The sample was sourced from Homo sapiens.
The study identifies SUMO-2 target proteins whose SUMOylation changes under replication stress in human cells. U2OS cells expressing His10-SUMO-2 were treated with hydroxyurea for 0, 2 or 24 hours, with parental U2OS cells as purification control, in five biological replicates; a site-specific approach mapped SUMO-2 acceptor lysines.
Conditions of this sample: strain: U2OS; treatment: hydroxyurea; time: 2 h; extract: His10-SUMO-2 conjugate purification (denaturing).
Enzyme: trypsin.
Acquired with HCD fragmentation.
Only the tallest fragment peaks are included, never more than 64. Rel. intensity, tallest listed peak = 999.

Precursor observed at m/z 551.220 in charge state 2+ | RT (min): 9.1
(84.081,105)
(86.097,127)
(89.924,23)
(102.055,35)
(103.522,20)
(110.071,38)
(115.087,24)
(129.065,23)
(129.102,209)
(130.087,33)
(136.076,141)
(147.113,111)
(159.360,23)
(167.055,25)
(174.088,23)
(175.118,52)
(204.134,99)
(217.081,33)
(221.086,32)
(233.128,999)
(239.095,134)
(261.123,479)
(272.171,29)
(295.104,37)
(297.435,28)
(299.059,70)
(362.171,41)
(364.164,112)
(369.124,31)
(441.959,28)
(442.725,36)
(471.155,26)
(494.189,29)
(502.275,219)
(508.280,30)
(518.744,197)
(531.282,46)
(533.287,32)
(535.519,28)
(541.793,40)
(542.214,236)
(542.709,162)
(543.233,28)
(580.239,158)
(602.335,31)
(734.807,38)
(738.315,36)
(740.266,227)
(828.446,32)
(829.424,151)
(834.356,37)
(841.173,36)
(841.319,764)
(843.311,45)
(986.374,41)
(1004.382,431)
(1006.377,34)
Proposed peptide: PYTC(+57.02)SEC(+57.02)GK
Assignment confidence: probable, 85%
PTMs: carbamidomethylation on C4 and carbamidomethylation on C7; Elemental formula: C44H68N12O17S2; Monoisotopic mass: 1100.4267 Da; Intensity explained: 70%; Neutral mass: 1100.425 Da; Order not shown by the fragments: S5-E6
Annotated peaks:
147.113 → y1
204.134 → y2
364.164 → y3
580.239 → y5
740.266 → y6
841.319 → y7
1004.382 → y8
261.123 → b2
362.171 → b3
129.102 → y1-H2O
130.087 → y1-NH3
986.374 → y8-H2O
233.128 → a2
542.214 → precursor-H2O++
542.709 → precursor-NH3++
217.081 → SE internal
84.081 → immonium K-NH3
102.055 → immonium E
136.076 → immonium Y